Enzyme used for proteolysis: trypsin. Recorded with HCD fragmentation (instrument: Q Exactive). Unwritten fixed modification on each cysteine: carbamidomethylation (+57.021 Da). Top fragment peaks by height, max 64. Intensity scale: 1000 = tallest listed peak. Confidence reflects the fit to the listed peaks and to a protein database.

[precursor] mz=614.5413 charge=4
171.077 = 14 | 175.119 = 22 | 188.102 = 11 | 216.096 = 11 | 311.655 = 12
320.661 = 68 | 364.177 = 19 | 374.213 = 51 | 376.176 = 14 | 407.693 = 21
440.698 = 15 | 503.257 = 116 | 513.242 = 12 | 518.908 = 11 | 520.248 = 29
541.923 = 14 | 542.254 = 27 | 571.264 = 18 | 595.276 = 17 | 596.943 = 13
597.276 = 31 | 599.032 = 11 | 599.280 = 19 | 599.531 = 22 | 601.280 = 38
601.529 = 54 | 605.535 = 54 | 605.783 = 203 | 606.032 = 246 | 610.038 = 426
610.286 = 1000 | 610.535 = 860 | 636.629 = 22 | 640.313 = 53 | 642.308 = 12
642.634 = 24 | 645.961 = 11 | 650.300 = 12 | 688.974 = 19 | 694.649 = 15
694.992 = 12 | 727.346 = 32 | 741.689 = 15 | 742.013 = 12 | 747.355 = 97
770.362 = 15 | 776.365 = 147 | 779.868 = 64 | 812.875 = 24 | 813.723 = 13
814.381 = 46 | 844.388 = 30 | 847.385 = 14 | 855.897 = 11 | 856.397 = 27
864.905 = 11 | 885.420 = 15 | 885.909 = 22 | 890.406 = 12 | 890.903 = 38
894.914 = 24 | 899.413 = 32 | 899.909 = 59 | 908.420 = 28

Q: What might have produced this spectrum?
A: QSGTRHTESSSRGQAASSHEQAR
Chance of being right: 0.99

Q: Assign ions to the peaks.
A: y1 (175.119), y3 (374.213), y4 (503.257), y5 (640.313), y5^2 (320.661), y6 (727.346), y6^2 (364.177), y7 (814.381), y7^2 (407.693), y8 (885.420), y11^2 (571.264), y15^2 (779.868), y15^3 (520.248), y16^2 (844.388), y17^2 (894.914), y17^3 (596.943), y18^3 (642.634), y21^3 (747.355), y22^3 (776.365), b2 (216.096), b17^2 (864.905), b18^2 (908.420), b20^3 (694.649), y5-H2O^2 (311.655), y17-H2O^2 (885.909), b5-NH3 (513.242), b6-NH3 (650.300), b7-NH3^2 (376.176), b8-NH3^2 (440.698), b16-NH3^2 (812.875), b17-H2O^2 (855.897), b17-NH3^2 (856.397), b18-H2O^2 (899.413), b18-NH3^2 (899.909), a2 (188.102), precursor-H2O^4 (610.038), precursor-NH3^4 (610.286), precursor-NH3^4 13C (610.535)

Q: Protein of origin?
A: Filaggrin (FLG, P20930), residues 1976 to 1998.

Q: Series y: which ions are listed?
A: y1, y3, y4, y5, y6, y7, y8, y11, y15, y16, y17, y18, y21 and y22.